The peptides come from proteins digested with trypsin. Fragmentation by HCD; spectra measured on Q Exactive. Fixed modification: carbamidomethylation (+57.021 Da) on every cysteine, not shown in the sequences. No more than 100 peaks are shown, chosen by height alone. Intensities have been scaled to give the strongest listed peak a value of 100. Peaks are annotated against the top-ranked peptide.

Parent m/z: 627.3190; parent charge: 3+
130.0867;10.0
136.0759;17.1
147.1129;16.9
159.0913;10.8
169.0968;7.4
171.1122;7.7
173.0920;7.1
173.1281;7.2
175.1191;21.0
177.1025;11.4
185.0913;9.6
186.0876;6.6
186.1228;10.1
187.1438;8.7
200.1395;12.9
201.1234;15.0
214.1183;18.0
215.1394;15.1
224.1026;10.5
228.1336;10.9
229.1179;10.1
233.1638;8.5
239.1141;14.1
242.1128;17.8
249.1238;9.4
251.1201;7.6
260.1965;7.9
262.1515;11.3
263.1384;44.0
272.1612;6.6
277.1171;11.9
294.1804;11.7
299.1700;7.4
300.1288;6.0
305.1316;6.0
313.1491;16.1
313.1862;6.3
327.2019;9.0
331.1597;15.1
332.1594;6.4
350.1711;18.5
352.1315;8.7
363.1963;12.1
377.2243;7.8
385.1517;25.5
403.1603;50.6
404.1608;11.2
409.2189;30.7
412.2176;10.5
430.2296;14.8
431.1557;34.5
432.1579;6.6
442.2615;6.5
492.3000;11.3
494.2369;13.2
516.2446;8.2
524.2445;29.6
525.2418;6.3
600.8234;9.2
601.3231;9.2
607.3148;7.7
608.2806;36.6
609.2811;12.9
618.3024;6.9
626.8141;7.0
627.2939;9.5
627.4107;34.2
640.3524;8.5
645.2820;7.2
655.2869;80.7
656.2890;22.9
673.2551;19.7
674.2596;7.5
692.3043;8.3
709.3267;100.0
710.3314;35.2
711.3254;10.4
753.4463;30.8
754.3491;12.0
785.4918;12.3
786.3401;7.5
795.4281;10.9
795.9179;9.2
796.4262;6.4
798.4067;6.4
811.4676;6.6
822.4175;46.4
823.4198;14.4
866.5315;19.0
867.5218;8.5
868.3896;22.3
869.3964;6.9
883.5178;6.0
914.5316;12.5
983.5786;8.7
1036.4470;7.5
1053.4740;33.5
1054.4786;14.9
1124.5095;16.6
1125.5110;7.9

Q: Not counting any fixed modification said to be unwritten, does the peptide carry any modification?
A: Modifications to report: none.

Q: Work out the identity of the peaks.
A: [(175.1191, "y1 +R"), (262.1515, "y2 +S"), (409.2189, "y3 +F"), (524.2445, "y4 +D"), (655.2869, "y5 +M"), (754.3491, "y6 +V"), (868.3896, "y7 +N"), (1053.4740, "y9 +GQ"), (1124.5095, "y10 +A"), (331.1597, "b4"), (430.2296, "b5 +V"), (1036.4470, "y9-NH3"), (242.1128, "b3-H2O"), (313.1491, "b4-H2O"), (412.2176, "b5-H2O"), (272.1612, "internal TAV"), (299.1700, "internal NLA"), (300.1288, "internal GQN"), (313.1862, "internal VVN"), (327.2019, "internal VNL"), (656.2890, "y5 isotope"), (869.3964, "y7 isotope"), (1054.4786, "y9 isotope"), (1125.5110, "y10 isotope")]

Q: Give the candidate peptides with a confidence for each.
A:
- GTTAVVNLAGQNVMDFSR (very strong, 99%)

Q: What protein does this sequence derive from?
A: Epimerase family protein SDR39U1 (PSYICH_LOCUS15132, A0A9P0DBH0), residues 64 to 81.

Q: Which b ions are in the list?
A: b4 and b5.